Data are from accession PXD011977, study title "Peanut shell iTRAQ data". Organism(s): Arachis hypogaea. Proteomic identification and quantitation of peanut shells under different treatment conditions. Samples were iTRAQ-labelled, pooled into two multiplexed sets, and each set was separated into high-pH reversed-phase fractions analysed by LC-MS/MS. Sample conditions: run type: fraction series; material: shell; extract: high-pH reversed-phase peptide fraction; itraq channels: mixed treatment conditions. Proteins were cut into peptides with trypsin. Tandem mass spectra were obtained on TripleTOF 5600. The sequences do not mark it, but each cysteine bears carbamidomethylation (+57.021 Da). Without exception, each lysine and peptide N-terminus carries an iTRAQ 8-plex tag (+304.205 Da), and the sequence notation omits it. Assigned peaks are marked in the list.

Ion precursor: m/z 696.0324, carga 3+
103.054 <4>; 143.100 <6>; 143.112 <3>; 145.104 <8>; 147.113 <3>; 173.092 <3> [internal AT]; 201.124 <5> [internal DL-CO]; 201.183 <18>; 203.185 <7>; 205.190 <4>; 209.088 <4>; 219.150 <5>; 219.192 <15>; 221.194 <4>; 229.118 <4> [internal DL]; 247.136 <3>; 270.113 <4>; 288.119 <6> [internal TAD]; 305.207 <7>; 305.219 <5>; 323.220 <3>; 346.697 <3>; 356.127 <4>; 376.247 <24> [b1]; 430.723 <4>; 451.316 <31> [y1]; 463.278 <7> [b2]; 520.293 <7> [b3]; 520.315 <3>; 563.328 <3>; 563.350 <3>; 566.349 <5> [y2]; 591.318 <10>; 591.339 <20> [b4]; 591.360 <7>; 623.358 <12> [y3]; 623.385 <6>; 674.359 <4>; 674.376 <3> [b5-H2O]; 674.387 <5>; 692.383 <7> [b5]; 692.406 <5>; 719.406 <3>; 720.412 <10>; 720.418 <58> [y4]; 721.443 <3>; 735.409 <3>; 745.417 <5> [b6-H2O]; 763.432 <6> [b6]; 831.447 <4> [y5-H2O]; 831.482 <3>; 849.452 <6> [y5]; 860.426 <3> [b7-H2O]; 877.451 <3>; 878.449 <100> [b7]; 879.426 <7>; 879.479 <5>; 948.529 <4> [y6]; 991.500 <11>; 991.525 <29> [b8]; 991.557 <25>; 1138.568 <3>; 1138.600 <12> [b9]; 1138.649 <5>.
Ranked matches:
  ASGATADLFVEPGDK (confidence 99%)
Mods: only the fixed ones
Formula: C78[13C]14H148N22[15N]2O30
Monoisotopic mass: 2085.1204 Da
Mass error: -21.5 ppm
Explained intensity: 60%
Bonds covered: 14 of 14
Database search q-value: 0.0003
Order not fixed by the main ion series: none